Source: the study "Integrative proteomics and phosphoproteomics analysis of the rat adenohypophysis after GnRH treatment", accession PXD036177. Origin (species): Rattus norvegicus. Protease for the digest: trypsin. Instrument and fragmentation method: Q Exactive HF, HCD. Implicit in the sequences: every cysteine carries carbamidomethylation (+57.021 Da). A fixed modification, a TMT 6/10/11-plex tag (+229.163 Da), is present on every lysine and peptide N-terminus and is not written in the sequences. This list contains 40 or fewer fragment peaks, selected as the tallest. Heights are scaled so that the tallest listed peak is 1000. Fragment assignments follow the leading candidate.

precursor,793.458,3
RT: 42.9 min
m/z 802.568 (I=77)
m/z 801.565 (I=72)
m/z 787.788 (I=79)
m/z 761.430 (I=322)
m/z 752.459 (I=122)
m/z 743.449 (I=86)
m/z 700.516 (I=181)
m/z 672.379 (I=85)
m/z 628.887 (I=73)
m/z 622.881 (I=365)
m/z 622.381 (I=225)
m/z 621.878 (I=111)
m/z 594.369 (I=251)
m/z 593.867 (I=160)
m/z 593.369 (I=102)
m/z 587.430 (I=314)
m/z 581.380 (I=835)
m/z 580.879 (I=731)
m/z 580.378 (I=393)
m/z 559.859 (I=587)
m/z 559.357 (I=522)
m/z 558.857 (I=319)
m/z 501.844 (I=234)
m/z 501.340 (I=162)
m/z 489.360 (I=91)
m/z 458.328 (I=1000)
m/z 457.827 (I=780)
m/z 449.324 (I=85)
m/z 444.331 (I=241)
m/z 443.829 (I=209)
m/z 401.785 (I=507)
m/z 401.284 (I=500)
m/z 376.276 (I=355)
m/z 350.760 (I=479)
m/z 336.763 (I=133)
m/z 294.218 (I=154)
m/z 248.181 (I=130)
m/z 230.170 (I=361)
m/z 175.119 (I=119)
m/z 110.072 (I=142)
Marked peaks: y1 376.28 | y2 489.36 | b7 2+ 628.89 | parent-NH3 3+ 787.79 | intact tag 230.17
Assignment: ILKDEAQAQGDFDIK
Confidence in the match: 55%